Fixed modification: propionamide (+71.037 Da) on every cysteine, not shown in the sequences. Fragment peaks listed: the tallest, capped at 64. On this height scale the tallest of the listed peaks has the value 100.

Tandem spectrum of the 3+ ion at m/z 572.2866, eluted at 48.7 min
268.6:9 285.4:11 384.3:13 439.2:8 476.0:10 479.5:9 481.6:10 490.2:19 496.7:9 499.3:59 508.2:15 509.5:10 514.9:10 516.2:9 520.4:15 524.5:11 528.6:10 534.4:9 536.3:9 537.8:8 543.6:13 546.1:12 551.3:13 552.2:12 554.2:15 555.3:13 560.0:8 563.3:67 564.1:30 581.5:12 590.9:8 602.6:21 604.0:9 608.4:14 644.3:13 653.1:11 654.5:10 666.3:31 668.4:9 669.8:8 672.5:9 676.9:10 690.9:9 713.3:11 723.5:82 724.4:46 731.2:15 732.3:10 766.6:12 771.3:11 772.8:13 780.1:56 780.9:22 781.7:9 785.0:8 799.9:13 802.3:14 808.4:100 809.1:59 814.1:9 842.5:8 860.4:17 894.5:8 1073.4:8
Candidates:
1. VGLNEEEAAAQGYHVK (prob. 99%)
Modifications: none
Formula: C74H115N21O26
Monoisotopic mass: 1713.8322 Da
Cleavages seen: 10 of 15
Source protein: Pyridine nucleotide-disulfide oxidoreductase (CPZ25_009030, A0A4P9C7M9)
Location: 356-371
Organism: Eubacterium maltosivorans
Fragment assignments:
808.4  y15++
723.5  y13++
780.1  y14++
666.3  y12++
731.2  y6
802.3  y7
384.3  b4
771.3  b7
713.3  y6-H2O
785.0  b15++
1073.4  y10
842.5  b8

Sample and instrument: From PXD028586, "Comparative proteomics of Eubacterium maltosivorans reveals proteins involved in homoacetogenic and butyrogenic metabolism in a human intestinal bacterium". Taxonomy: Eubacterium maltosivorans. Eubacterium maltosivorans, a human intestinal acetogen, was grown on lactate plus acetate, on H2/CO2, or on glucose to find proteins involved in lactate use and in the Wood-Ljungdahl pathway. Cell proteomes from each growth condition (three biological replicates each) were compared. Recorded for this sample: material: cells; time: late exponential phase. Proteolytic enzyme: trypsin. Data were collected with CID fragmentation on LTQ Orbitrap. Fragments were measured at unit resolution, so match them within 0.5 m/z.